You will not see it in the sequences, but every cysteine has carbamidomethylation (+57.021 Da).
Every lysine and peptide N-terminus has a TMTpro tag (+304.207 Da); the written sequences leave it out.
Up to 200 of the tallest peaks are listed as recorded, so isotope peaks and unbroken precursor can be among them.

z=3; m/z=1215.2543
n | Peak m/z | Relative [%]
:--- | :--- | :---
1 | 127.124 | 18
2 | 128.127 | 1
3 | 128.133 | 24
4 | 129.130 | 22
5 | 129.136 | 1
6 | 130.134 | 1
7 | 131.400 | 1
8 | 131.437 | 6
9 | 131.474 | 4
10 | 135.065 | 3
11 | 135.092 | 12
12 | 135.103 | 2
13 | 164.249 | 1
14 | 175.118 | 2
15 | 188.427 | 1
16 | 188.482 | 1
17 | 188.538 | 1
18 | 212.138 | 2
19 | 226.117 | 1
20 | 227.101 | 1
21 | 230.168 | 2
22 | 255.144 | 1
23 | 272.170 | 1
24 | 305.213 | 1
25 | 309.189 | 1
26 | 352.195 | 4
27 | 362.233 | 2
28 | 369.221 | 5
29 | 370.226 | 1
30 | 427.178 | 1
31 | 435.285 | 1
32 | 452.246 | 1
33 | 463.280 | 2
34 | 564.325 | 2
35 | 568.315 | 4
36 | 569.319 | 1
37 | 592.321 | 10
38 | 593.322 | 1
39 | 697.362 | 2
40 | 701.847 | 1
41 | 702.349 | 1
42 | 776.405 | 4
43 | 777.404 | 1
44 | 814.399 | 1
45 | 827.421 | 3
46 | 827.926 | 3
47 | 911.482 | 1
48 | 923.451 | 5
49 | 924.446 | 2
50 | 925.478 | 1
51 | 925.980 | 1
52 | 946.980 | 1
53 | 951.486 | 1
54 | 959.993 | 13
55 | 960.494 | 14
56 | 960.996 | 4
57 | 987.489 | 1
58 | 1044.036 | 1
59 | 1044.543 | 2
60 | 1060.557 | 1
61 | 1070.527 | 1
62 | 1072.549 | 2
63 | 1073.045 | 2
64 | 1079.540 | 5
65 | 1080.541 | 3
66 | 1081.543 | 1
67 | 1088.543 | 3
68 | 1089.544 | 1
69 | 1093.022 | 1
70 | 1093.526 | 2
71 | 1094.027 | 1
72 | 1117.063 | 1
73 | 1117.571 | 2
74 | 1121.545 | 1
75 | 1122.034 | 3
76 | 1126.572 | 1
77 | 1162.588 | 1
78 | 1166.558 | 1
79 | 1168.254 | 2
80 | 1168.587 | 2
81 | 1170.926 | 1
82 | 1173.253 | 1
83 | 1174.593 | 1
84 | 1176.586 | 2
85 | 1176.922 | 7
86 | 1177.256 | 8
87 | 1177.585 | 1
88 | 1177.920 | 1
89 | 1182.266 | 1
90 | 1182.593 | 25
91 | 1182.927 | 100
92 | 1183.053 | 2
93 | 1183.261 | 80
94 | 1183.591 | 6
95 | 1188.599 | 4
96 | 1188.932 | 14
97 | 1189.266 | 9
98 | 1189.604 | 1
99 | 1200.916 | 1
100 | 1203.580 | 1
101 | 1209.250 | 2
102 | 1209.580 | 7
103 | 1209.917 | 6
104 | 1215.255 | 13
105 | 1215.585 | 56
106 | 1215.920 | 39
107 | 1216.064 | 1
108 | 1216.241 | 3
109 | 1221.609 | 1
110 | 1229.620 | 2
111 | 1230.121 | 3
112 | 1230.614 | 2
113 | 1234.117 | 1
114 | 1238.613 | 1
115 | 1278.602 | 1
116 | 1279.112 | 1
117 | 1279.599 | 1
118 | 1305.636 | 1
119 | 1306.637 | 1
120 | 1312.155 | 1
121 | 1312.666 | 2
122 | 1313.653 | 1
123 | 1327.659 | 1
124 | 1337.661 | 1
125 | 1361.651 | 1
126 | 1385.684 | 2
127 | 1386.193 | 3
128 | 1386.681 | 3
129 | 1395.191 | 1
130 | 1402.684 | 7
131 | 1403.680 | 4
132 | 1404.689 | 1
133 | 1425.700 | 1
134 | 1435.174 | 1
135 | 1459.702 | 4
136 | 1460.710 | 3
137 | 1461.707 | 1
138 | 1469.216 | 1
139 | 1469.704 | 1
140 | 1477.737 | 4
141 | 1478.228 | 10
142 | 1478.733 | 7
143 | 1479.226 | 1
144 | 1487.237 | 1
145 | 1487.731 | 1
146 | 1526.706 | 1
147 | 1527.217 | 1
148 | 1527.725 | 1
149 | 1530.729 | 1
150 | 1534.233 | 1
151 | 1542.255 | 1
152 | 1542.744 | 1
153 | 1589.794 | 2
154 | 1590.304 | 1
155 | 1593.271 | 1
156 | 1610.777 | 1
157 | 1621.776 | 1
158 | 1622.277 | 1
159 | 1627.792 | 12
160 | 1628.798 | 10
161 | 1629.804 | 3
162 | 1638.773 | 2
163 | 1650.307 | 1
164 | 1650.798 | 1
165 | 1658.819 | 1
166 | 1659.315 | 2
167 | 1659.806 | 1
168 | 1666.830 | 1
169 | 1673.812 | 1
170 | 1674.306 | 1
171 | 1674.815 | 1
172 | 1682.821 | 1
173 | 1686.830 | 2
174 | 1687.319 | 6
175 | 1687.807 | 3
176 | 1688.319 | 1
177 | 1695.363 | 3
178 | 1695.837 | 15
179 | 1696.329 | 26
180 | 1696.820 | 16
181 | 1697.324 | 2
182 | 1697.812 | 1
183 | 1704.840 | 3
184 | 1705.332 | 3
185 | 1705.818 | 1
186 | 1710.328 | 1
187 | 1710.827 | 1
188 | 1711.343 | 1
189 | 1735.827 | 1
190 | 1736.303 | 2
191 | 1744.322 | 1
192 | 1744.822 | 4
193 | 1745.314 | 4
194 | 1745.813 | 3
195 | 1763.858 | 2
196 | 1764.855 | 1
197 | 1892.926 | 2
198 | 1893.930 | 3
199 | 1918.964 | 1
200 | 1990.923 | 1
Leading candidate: GTEPSPGGTPQPSRPVS[Phospho]PAGPPEGVPEEAQPPR
How sure: high
Elemental formula: C148[13C]7H245N42[15N]2O55P
Mass error: -6.3 ppm
Intensity explained: 60%
Bonds covered: 21 of 32
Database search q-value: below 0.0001
Protein match: B-cell CLL/lymphoma 7 protein family member C (BCL7C, Q8WUZ0)
Protein positions: 110-142
Neutral mass: 3642.741 Da
Residues whose order the peaks leave open: P4-S5, P6-G8, P10-Q11, P12-R14, P15-V16, P22-E23, G24-V25, P26-E27, A29-Q30
Ions assigned: 127.124 -> reporter ion, 128.127 -> reporter ion, 128.133 -> reporter ion, 129.130 -> reporter ion, 129.136 -> reporter ion, 130.134 -> reporter ion, 175.118 -> y1, 226.117 -> internal PQ, 227.101 -> internal EP, 255.144 -> y2-NH3, 272.170 -> y2, 305.213 -> tag ion, 352.195 -> y3-NH3, 362.233 -> b1, 369.221 -> y3, 370.226 -> y3 isotope, 427.178 -> internal PEEA, 435.285 -> a2, 463.280 -> b2, 564.325 -> a3, 568.315 -> y5, 569.319 -> y5 isotope, 592.321 -> b3, 593.322 -> b3 isotope, 697.362 -> y6, 701.847 -> y13++, 702.349 -> y13++ isotope, 776.405 -> b5, 777.404 -> b5 isotope, 814.399 -> y16++, 827.421 -> b14++, 827.926 -> b14++ isotope, 923.451 -> y8, 925.478 -> b16++, 925.980 -> b16++ isotope, 959.993 -> b17-H3PO4++, 960.494 -> b17-H3PO4++ isotope, 960.996 -> b17-H3PO4++ 2nd isotope, 987.489 -> b8, 1044.036 -> b19-H3PO4++, 1044.543 -> b19-H3PO4++ isotope, 1060.557 -> a9, 1070.527 -> b9-H2O, 1072.549 -> b20-H3PO4++, 1073.045 -> b20-H3PO4++ isotope, 1079.540 -> y10, 1080.541 -> y10 isotope, 1081.543 -> y10 2nd isotope, 1088.543 -> b9, 1089.544 -> b9 isotope, 1093.022 -> b19++, 1093.526 -> b19++ isotope, 1094.027 -> b19++ 2nd isotope, 1117.063 -> y22-H3PO4++, 1117.571 -> y22-H3PO4++ isotope, 1121.545 -> b20++, 1182.593 -> prec-H3PO4+++, 1182.927 -> prec-H3PO4+++ isotope, 1183.261 -> prec-H3PO4+++ 2nd isotope, 1183.591 -> prec-H3PO4+++ 3rd isotope, 1209.250 -> prec-H2O+++, 1209.580 -> prec-NH3+++, 1209.917 -> prec-NH3+++ isotope, 1215.255 -> prec+++, 1229.620 -> y24-H3PO4++, 1230.121 -> y24-H3PO4++ isotope, 1230.614 -> y24-H3PO4++ 2nd isotope, 1234.117 -> b23-H3PO4++, 1278.602 -> y24++, 1279.112 -> y24++ isotope, 1305.636 -> y12, 1306.637 -> y12 isotope, 1312.155 -> b25-H3PO4++, 1312.666 -> b25-H3PO4++ isotope, 1313.653 -> b11, 1402.684 -> y13, 1403.680 -> y13 isotope, 1404.689 -> y13 2nd isotope, 1459.702 -> y14, 1460.710 -> y14 isotope, 1461.707 -> y14 2nd isotope, 1477.737 -> y30-H3PO4++, 1478.228 -> y30-H3PO4++ isotope, 1478.733 -> y30-H3PO4++ 2nd isotope, 1479.226 -> y30-H3PO4++ 3rd isotope, 1526.706 -> y30++, 1527.217 -> y30++ isotope, 1527.725 -> y30++ 2nd isotope, 1530.729 -> y15, 1542.255 -> y31-H3PO4++, 1542.744 -> y31-H3PO4++ isotope, 1610.777 -> y16-NH3, 1627.792 -> y16, 1628.798 -> y16 isotope, 1629.804 -> y16 2nd isotope, 1892.926 -> y19-H3PO4, 1893.930 -> y19-H3PO4 isotope, 1918.964 -> b17-H3PO4, 1990.923 -> y19

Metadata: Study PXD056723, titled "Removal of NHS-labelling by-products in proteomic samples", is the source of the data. The study's record names Homo sapiens and Bos taurus. Conditions of this sample: strain: Expi293; material: cell line tryptic peptides; treatment: pooled quench conditions; extract: phosphopeptide enriched (Zr IMAC); pooled channels: Tris, hydroxylamine, methylamine quench. Digestion protease: trypsin. Spectra were acquired by HCD fragmentation; the instrument was Orbitrap Ascend.